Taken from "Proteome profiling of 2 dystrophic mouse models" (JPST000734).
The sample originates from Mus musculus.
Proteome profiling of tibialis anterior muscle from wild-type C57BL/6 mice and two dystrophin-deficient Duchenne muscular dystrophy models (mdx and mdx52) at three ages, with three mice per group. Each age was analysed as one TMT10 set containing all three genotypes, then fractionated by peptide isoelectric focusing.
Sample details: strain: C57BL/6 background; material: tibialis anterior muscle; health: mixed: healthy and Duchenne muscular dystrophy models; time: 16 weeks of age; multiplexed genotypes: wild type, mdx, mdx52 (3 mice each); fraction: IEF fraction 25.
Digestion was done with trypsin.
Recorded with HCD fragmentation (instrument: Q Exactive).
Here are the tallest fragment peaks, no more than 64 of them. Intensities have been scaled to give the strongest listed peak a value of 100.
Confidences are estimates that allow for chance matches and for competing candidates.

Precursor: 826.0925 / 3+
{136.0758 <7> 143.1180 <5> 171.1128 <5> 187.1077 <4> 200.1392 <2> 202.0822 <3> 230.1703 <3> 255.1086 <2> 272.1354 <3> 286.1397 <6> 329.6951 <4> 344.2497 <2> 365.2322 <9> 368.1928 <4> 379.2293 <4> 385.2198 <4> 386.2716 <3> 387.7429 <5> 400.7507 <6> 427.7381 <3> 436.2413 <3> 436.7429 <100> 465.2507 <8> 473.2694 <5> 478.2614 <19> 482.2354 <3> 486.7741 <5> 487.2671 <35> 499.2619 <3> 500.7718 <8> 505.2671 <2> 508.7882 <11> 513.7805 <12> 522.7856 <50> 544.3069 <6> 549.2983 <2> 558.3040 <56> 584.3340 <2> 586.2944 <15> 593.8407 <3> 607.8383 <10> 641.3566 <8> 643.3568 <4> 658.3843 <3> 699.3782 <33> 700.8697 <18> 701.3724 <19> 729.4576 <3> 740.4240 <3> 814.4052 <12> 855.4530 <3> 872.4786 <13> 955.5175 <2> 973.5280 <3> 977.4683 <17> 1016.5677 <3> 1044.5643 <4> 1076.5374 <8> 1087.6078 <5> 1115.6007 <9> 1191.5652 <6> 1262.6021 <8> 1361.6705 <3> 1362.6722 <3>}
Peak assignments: [(272.1354, "y2"), (385.2198, "y3"), (499.2619, "y4"), (586.2944, "y5"), (699.3782, "y6"), (814.4052, "y7"), (977.4683, "y8"), (1076.5374, "y9"), (1191.5652, "y10"), (1262.6021, "y11"), (1361.6705, "y12"), (386.2716, "b1"), (658.3843, "b5"), (329.6951, "b5^2"), (379.2293, "b6^2"), (872.4786, "b7"), (436.7429, "b7^2"), (973.5280, "b8"), (487.2671, "b8^2"), (1044.5643, "b9"), (522.7856, "b9^2"), (1115.6007, "b10"), (558.3040, "b10^2"), (607.8383, "b11^2"), (643.3568, "b12^2"), (700.8697, "b13^2"), (255.1086, "y2-NH3"), (368.1928, "y3-NH3"), (482.2354, "y4-NH3"), (584.3340, "b4-NH3"), (641.3566, "b5-NH3"), (740.4240, "b6-NH3"), (855.4530, "b7-NH3"), (427.7381, "b7-H2O^2"), (955.5175, "b8-H2O"), (478.2614, "b8-H2O^2"), (513.7805, "b9-H2O^2"), (549.2983, "b10-H2O^2"), (1016.5677, "a9"), (1087.6078, "a10"), (143.1180, "int AV-CO"), (171.1128, "int AV"), (202.0822, "int SN"), (286.1397, "int VAD"), (136.0758, "Y immonium"), (230.1703, "intact tag"), (701.3724, "b13^2 isotope"), (1362.6722, "y12 isotope")]
Best candidate: (tmt)-RGTGGVDTAAVADVYDISNID(-h2o)R [strong]
Molecular formula: C102[13C]4H171N30[15N]O37
Calculated monoisotopic mass: 2475.2557 Da
Precursor error: +0.0 ppm
Share of listed intensity explained: 87%
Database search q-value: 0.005
From protein: Creatine kinase S-type, mitochondrial (Ckmt2, Q6P8J7)
Organism: Mus musculus
Observed mass: 2475.256 Da
Order taken from the database: G2-G5, D21-R22